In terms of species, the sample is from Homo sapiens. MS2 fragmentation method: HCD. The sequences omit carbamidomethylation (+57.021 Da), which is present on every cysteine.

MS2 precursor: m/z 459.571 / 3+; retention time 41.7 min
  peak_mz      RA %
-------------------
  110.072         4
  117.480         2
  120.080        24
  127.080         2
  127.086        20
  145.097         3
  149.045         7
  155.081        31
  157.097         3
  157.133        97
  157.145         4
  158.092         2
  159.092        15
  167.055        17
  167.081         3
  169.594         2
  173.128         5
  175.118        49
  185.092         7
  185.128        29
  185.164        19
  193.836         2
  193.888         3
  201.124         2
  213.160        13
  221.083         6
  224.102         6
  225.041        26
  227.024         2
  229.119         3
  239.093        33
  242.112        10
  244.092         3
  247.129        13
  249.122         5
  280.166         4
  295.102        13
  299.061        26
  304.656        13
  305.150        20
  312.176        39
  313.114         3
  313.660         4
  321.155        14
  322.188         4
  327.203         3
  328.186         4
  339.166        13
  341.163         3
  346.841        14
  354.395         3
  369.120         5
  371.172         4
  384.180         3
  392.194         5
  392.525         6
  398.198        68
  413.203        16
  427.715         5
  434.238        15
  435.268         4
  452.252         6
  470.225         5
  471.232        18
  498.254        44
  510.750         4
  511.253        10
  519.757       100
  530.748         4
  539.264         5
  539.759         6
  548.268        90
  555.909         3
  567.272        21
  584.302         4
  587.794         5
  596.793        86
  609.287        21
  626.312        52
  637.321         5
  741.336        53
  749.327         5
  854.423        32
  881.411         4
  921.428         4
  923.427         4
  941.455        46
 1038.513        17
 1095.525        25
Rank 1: ALPGPSLDQWHR, probability 99%
Explained intensity: 74% | Cleavages seen: 10 of 11 | Protein match: ADP-ribosylation factor-like protein 6-interacting protein 4 (ARL6IP4, Q66PJ3)
Fragment ions: 110.072 (imm H), 127.086 (int(PG-CO)), 155.081 (int(PG)), 157.097 (int(PS-CO)), 157.133 (a2), 158.092 (y1-NH3), 159.092 (imm W), 167.081 (int(PS-H2O)), 173.128 (int(SL-CO)), 175.118 (y1), 185.092 (int(PS)), 185.128 (b2), 201.124 (int(SL)), 224.102 (int(GPS-H2O)), 229.119 (int(LD)), 242.112 (int(GPS)), 244.092 (int(DQ)), 305.150 (y4-NH3++), 312.176 (y2), 313.660 (y4++), 339.166 (int(PGPS)), 371.172 (y5++), 398.198 (y10+++), 413.203 (int(PSLD)), 427.715 (y6++), 471.232 (y7++), 498.254 (y3), 510.750 (y8-H2O++), 519.757 (y8++), 539.264 (y9-H2O++), 539.759 (y9-NH3++), 548.268 (y9++), 567.272 (int(PGPSLD)), 587.794 (y10-H2O++), 596.793 (y10++), 609.287 (y4-NH3), 626.312 (y4), 741.336 (y5), 854.423 (y6), 941.455 (y7), 1038.513 (y8), 1095.525 (y9)